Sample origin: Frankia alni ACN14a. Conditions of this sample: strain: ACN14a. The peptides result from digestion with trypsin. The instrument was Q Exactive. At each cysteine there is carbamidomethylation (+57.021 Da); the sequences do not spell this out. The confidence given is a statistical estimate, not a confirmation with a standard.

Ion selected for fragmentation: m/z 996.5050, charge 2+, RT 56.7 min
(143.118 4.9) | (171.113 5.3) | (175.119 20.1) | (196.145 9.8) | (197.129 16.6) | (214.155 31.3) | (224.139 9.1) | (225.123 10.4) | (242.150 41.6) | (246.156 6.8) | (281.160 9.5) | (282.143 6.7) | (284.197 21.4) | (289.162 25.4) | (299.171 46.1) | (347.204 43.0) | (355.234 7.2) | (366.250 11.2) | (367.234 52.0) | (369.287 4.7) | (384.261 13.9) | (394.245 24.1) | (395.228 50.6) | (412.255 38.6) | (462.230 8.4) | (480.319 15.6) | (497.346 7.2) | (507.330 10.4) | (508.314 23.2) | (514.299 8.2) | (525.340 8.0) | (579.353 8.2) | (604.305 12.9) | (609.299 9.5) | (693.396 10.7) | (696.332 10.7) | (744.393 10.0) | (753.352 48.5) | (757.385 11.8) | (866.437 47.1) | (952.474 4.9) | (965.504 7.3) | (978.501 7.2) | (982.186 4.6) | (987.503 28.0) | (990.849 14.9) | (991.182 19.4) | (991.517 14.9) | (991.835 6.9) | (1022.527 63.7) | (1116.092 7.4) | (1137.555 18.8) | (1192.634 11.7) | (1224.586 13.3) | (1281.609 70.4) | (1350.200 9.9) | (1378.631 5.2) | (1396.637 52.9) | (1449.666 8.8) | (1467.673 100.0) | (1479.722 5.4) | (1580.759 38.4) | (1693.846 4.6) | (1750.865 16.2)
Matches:
1. QLGLIADGSDGVLGSFDTAR (0.99)
Calculated monoisotopic mass: 1990.9960 Da
Precursor error: -0.3 ppm
Bond coverage: 18 of 19
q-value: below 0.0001
Stretches of unproven order: Q1-L2
Explained peaks:
* 1467.673 = y15
* 1281.609 = y13
* 1022.527 = y10
* 1396.637 = y14
* 395.228 = b4-NH3
* 753.352 = y7
* 866.437 = y8
* 299.171 = b3
* 347.204 = y3
* 242.150 = b2
* 412.255 = b4
* 1580.759 = y16
* 214.155 = a2
* 987.503 = p-H2O²⁺
* 394.245 = b4-H2O
* 508.314 = b5-NH3
* 284.197 = internal-LGL
* 175.119 = y1
* 1137.555 = y11
* 1750.865 = y18
* 384.261 = a4
* 1224.586 = y12
* 696.332 = y6
* 693.396 = b7-H2O
* 507.330 = b5-H2O
* 225.123 = b2-NH3
* 609.299 = y5
* 281.160 = b3-H2O
* 224.139 = b2-H2O
* 1449.666 = y15-H2O
* 462.230 = y4
* 579.353 = b6-NH3
* 525.340 = b5
* 965.504 = y9
* 355.234 = internal-GLIA
* 497.346 = a5
* 246.156 = y2
* 282.143 = b3-NH3
* 171.113 = internal-LG
* 1378.631 = y14-H2O
* 143.118 = internal-LG-CO
* 952.474 = b10-H2O
* 1693.846 = y17